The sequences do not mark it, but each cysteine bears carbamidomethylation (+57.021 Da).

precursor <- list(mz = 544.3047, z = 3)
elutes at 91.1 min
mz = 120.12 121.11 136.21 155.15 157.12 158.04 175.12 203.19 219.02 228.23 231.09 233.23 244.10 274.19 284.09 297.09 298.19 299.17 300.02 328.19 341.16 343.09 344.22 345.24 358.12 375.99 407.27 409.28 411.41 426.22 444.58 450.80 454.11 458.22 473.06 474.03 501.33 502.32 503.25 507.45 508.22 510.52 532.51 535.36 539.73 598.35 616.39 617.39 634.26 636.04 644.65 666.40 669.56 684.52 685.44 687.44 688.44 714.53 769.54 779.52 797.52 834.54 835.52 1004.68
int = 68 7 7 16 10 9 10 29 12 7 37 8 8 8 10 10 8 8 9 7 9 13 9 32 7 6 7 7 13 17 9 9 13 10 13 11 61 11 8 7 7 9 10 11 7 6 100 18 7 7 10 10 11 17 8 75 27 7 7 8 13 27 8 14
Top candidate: VMLPSVGLFADGVAVR
How sure: high
Close rivals: none
Bond coverage: 11 of 15; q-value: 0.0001; Protein match: L-threonine dehydratase (ilvA, A0A2N9AQA7); Protein positions: 259-274; Protein's organism: Methylorubrum extorquens; Neutral mass: 1629.892 Da; Order not shown by the fragments: V1-M2, P4-V6, G12-V13
Interpreted peaks:
mz,ion
120.12,immonium F
157.12,y1-H2O
175.12,y1
203.19,a2
231.09,b2
274.19,y2
328.19,y3-NH3
345.24,y3
473.06,b9^2
501.33,y5
502.32,y5 isotope
598.35,y6-H2O
616.39,y6
617.39,y6 isotope
644.65,y13^2
666.40,b7-H2O
684.52,b7
685.44,b7 isotope
687.44,y7
688.44,y7 isotope
779.52,b8-H2O
797.52,b8
834.54,y8
835.52,y8 isotope
1004.68,y10

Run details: The sample was taken from Methylorubrum extorquens PA1. The proteins had been digested by trypsin. Which instrument and fragmentation? Orbitrap Fusion and HCD. MS2 resolution: low (0.5 m/z tolerance).